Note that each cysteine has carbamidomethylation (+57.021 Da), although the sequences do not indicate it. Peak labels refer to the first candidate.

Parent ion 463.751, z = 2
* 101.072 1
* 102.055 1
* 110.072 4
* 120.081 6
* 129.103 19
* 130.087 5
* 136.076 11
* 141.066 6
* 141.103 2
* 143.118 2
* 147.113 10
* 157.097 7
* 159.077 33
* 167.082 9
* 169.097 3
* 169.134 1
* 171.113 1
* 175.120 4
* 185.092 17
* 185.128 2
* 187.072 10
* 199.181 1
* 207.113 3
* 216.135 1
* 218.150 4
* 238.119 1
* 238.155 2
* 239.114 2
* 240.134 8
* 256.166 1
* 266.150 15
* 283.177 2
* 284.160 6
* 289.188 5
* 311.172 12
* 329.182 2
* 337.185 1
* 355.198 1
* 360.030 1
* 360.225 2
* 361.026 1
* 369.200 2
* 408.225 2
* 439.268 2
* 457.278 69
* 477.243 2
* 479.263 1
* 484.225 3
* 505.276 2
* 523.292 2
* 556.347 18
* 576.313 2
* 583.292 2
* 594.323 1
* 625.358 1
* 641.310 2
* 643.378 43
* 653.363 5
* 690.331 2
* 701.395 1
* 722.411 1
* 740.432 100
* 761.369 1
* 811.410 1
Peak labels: y1 +K 147.113, y2 +A 218.150, y3 +A 289.188, y4 +A 360.225, y5 +P 457.278, y6 +V 556.347, y7 +S 643.378, y8 +P 740.432, b2 +DA 187.072, y1-H2O 129.103, y1-NH3 130.087, a2 159.077, int. AP-CO 141.103, int. PS-CO 157.097, int. PS-H2O 167.082, int. AP 169.097, int. PS 185.092, int. PAA 240.134, int. PSV-H2O 266.150, int. PSV 284.160, int. PAAA 311.172, int. APSV 355.198, int. PSVPAA 523.292
Peptide call: DAPSVPAAAK
ID confidence: 99%
Modified residues: none
Elemental formula: C40H67N11O14
Theoretical neutral mass: 925.4869 Da
Matched intensity: 81%
Cleavages seen: 8 of 9
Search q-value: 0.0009
Source protein: Cation/H+ exchanger transmembrane domain-containing protein (Tb11.03.0300, Q387G6)
Measured neutral mass: 925.487 Da
Order taken from the database: D1-A2

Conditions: Sampled organism(s): Trypanosoma brucei. The sample: material: cells; time: bloodstream form. Digest: trypsin. Measured on Q Exactive. Peaks come from MaxQuant's processed lists, in which most multiply charged fragments are given as 1+.